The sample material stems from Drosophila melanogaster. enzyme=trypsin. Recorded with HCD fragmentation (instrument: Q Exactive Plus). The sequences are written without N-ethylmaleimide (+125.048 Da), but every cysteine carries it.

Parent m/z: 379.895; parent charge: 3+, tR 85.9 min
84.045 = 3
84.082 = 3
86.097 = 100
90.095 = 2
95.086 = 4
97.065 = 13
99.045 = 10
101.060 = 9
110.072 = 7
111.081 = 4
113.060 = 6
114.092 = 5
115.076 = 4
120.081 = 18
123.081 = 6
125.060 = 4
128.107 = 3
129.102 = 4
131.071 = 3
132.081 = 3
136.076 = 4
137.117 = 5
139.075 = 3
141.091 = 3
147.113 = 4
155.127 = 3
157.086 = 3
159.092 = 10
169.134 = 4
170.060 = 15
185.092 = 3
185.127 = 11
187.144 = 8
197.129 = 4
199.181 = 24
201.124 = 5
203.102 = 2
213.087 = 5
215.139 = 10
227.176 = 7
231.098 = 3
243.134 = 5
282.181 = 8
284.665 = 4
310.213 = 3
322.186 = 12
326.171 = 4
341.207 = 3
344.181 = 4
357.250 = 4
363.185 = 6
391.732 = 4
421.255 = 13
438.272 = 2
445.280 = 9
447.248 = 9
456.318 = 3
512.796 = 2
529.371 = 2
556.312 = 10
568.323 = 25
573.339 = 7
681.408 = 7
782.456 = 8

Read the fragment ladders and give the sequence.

Precursor m/z 379.895, charge 3+, neutral mass 1136.663 Da.

We read the y series from the C-terminus, starting from water plus a proton (19.018):
y1 185.127: +166.109 = R(+10.01)
y2 322.186: +137.059 = H
y3 421.255: +99.069 = V
y4 568.323: +147.068 = F
y5 681.408: +113.085 = L/I
y6 782.456: +101.048 = T
Subtracting the last y ion from MH+: 355.21 = residues left unassigned

These steps get as far as <355.21>TLFVHR[Label:13C(6)15N(4)], leaving the gaps open. Any L could be I.

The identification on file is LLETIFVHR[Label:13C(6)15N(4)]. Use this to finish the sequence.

Gap 355.21 -> LLE (355.211)
Calculated mass 1136.658 Da; observed 1136.663 Da.

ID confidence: very high
Peak annotations: 86.097 imm(L/I); 568.323 y4+; 199.181 a2+; 120.081 imm(F); 421.255 y3+; 322.186 y2+; 185.127 y1+; 215.139 TI internal; 447.248 y7-H2O++; 782.456 y6+; 187.144 TI-CO internal; 227.176 b2+; 110.072 imm(H); 681.408 y5+; 243.134 LE internal; 213.087 ET-H2O internal; 197.129 TI-H2O internal; 326.171 LET-H2O internal; 391.732 y6++; 284.665 y4++; 344.181 LET internal; 231.098 ET internal; 341.207 y5++; 84.045 imm(E-H2O); 203.102 ET-CO internal; 512.796 y8++